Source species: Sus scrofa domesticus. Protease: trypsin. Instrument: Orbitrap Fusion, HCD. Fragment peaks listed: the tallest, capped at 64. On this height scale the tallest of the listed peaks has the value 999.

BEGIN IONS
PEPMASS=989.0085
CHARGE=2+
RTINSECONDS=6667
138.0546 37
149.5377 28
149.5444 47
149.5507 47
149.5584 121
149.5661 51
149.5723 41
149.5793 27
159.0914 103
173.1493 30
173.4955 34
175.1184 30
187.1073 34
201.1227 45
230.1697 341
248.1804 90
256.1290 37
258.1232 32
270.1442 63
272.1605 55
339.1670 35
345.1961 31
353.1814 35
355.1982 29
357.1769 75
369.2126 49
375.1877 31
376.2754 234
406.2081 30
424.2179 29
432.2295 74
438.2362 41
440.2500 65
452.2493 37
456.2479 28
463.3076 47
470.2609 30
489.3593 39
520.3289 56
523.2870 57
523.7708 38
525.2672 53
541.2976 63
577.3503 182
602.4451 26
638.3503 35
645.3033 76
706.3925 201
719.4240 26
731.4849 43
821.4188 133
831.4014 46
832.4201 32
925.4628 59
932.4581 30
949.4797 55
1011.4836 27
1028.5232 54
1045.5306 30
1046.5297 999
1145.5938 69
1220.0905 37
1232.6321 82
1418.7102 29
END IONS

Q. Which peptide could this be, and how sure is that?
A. TSVSLAWSVPQDEGGSK[TMT6plex]
P(correct): 0.99
Next best: none

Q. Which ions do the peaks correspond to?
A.
376.28: y1
463.31: y2
520.33: y3
577.35: y4
706.39: y5
821.42: y6
949.48: y7
1046.53: y8
523.77: y8^2
1145.59: y9
1232.63: y10
1418.71: y11
375.19: b4
832.42: b8
932.46: y7-17
270.14: b3-18
357.18: b4-18
470.26: b5-18
541.30: b6-18
187.11: internal SV
201.12: internal SL
258.12: internal AW
272.16: internal SLA
159.09: imm(W)
230.17: tag ion

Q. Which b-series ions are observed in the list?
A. b4 and b8.

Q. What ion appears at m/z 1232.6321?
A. It is y10 at m/z 1232.6321: the last 10 residues (SVPQDEGGSK), charge 1+.

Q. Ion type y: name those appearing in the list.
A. y1, y2, y3, y4, y5, y6, y7, y8, y9, y10 and y11.